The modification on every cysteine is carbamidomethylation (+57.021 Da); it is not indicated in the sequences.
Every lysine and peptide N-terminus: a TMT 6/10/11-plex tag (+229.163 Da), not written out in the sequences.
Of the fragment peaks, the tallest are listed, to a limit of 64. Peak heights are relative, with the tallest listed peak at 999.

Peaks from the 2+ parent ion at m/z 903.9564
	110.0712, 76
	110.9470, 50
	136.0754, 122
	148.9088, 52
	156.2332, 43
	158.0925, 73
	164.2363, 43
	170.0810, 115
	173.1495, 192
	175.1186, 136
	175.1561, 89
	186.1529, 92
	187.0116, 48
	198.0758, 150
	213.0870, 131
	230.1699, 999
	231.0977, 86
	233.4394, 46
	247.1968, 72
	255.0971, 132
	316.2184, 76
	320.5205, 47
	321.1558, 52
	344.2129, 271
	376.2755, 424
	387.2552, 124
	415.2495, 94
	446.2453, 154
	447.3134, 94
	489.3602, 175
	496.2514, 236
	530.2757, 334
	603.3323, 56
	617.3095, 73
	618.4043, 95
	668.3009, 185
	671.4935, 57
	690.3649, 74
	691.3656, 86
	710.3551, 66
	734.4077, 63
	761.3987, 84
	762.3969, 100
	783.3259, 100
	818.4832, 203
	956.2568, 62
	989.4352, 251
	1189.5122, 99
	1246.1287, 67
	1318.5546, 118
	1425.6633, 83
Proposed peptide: NADSQEDAEELK
Match confidence: high, 99%
PTMs: only the fixed ones
Chemical formula: C69[13C]8H125N17[15N]2O30
Precursor error: -3.7 ppm
Cleavages seen: 8 of 11
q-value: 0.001
Source protein: Junctional cadherin 5-associated protein (JCAD, Q9P266)
Species: Homo sapiens
Neutral mass: 1805.898 Da
Marked peaks:
376.2755 y1
489.3602 y2
618.4043 y3
818.4832 y5
344.2129 b1
415.2495 b2
530.2757 b3
617.3095 b4
989.4352 b7
1189.5122 b9
1318.5546 b10
316.2184 a1
387.2552 a2
230.1699 tag ion

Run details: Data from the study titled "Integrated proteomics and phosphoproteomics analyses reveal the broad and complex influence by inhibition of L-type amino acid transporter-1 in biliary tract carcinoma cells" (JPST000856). Derived from Homo sapiens. Sample conditions: strain: HuCCT1; material: biliary tract cancer cells; extract: whole proteome. The digestion used trypsin. Instrument: Q Exactive.